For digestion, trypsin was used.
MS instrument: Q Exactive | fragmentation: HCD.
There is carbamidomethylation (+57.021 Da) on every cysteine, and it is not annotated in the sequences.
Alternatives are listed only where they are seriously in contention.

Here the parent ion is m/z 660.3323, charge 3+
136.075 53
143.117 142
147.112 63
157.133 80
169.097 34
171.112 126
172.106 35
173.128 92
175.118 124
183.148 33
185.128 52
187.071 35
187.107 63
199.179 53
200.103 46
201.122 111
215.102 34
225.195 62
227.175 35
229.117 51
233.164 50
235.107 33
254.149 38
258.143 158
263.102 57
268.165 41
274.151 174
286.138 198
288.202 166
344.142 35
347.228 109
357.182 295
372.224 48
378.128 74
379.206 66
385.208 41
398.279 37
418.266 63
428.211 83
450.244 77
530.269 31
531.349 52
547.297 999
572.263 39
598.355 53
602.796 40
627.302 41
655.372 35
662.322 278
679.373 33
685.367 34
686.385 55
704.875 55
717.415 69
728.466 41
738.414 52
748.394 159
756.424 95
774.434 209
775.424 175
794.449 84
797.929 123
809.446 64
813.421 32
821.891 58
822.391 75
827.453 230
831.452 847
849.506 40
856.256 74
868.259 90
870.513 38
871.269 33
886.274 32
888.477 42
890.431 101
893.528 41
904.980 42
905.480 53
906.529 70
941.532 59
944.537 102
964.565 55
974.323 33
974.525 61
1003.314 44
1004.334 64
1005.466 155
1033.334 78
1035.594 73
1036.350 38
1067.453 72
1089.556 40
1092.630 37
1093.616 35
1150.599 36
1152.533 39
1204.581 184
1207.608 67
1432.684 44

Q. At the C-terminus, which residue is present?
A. It is arginine (R).

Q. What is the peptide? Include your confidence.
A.
1) KVGIEAGTAFDDLDPAGFR (99%)

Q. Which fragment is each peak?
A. 175.118 [y1], 268.165 [b3-NH3], 274.151 [y5++], 344.142 [internal DDL], 378.128 [internal FDD], 379.206 [y3], 398.279 [b4], 450.244 [y4], 530.269 [y5-NH3], 547.297 [y5], 598.355 [b6], 602.796 [b12++], 655.372 [b7], 662.322 [y6], 738.414 [b8-H2O], 756.424 [b8], 809.446 [b9-H2O], 827.453 [b9], 890.431 [y8], 974.525 [b10], 1005.466 [y9], 1089.556 [b11], 1152.533 [y10], 1204.581 [b12], 1432.684 [b14]

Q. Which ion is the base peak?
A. Peak at m/z 547.297, assigned y5: the last 5 residues (PAGFR), charge 1+.

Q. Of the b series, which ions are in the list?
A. b4, b6, b7, b8, b9, b10, b11, b12 and b14.

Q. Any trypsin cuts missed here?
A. The chain stayed uncut after K1, which makes 1.

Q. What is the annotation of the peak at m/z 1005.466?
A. m/z 1005.466: y9, the last 9 residues (DDLDPAGFR), charge 1+.